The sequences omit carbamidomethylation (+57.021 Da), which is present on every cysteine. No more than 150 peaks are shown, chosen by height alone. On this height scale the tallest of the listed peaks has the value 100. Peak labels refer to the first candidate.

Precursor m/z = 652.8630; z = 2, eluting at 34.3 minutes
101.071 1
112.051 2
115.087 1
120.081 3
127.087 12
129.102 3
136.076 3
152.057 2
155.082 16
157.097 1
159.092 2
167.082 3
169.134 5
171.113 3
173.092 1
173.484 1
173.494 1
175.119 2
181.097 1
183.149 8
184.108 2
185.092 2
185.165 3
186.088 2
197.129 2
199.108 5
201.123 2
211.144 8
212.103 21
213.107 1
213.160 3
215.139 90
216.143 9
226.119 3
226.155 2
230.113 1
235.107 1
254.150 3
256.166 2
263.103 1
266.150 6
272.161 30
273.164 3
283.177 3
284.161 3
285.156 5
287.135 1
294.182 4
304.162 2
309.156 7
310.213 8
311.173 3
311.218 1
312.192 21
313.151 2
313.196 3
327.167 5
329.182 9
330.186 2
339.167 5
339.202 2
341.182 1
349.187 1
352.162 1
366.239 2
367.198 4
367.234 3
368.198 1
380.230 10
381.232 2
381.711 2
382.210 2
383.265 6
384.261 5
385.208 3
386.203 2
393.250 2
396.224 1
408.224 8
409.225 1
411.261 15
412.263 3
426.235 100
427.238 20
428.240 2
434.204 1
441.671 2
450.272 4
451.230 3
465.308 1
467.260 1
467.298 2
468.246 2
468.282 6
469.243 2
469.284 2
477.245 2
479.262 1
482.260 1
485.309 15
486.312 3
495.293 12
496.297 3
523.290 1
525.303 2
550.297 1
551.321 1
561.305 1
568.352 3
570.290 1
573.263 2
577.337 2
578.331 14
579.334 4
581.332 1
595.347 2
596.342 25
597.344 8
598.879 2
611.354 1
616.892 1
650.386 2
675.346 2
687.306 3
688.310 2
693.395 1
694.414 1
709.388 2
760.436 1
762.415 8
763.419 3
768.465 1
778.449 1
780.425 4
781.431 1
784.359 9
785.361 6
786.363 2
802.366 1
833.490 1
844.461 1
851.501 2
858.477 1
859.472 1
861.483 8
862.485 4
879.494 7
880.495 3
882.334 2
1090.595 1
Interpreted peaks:
- 157.097: a2
- 167.082: b2-H2O
- 175.119: y1
- 185.092: b2
- 226.119: internal AGP
- 254.150: internal SLA-H2O
- 272.161: internal SLA
- 273.164: internal SLA+i
- 329.182: internal SLAG
- 330.186: internal SLAG+i
- 339.202: internal LAGP
- 408.224: b5-H2O
- 409.225: b5-H2O+i
- 426.235: b5
- 427.238: b5+i
- 428.240: b5+2i
- 495.293: a6
- 496.297: a6+i
- 523.290: b6
- 525.303: y4
- 693.395: b8
- 762.415: b9-H2O
- 763.419: b9-H2O+i
- 780.425: b9
- 781.431: b9+i
- 861.483: y8-H2O
- 862.485: y8-H2O+i
- 879.494: y8
- 880.495: y8+i
Putative peptide: PSLAGPAVSHRGR
Probability: 0.30

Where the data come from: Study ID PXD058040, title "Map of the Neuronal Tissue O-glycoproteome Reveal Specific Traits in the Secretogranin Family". Source species: Homo sapiens. Sample details: strain: SH-SY5Y; material: conditioned culture medium (secretome); genotype: wild type; medium: serum-free RPMI. Protein digestion was performed with trypsin. Data were collected with HCD fragmentation on Orbitrap Fusion.